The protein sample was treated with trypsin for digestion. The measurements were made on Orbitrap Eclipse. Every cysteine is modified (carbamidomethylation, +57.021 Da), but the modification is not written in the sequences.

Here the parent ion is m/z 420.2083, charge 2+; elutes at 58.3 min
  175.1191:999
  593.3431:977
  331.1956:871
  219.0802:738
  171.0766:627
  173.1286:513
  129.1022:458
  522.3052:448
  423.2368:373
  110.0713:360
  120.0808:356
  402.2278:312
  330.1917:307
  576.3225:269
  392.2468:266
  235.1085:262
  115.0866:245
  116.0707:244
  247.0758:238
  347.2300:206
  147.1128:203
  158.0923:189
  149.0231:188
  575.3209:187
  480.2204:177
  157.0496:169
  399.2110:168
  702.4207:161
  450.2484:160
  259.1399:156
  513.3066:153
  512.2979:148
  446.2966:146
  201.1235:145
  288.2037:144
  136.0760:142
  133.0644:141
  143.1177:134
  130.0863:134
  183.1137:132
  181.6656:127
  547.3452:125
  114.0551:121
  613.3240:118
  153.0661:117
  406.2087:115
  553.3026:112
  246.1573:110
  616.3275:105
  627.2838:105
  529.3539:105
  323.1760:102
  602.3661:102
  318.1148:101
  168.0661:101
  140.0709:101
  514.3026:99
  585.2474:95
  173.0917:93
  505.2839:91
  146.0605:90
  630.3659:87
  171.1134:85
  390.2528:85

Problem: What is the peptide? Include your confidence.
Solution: DMAVFTR
Probability correct: 95%

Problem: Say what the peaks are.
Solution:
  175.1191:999 y1
  593.3431:977 y5
  331.1956:871 ?
  219.0802:738 a2
  171.0766:627 ?
  173.1286:513 ?
  129.1022:458 ?
  522.3052:448 y4
  423.2368:373 y3
  110.0713:360 ?
  120.0808:356 immonium F
  402.2278:312 ?
  330.1917:307 ?
  576.3225:269 y5-17
  392.2468:266 ?
  235.1085:262 ?
  115.0866:245 ?
  116.0707:244 ?
  247.0758:238 b2
  347.2300:206 ?
  147.1128:203 ?
  158.0923:189 y1-17
  149.0231:188 ?
  575.3209:187 ?
  480.2204:177 ?
  157.0496:169 ?
  399.2110:168 ?
  702.4207:161 ?
  450.2484:160 ?
  259.1399:156 y2-17
  513.3066:153 ?
  512.2979:148 ?
  446.2966:146 ?
  201.1235:145 ?
  288.2037:144 ?
  136.0760:142 ?
  133.0644:141 ?
  143.1177:134 ?
  130.0863:134 ?
  183.1137:132 ?
  181.6656:127 ?
  547.3452:125 ?
  114.0551:121 ?
  613.3240:118 ?
  153.0661:117 ?
  406.2087:115 y3-17
  553.3026:112 ?
  246.1573:110 ?
  616.3275:105 ?
  627.2838:105 ?
  529.3539:105 ?
  323.1760:102 ?
  602.3661:102 ?
  318.1148:101 b3
  168.0661:101 ?
  140.0709:101 ?
  514.3026:99 ?
  585.2474:95 ?
  173.0917:93 ?
  505.2839:91 y4-17
  146.0605:90 ?
  630.3659:87 ?
  171.1134:85 ?
  390.2528:85 ?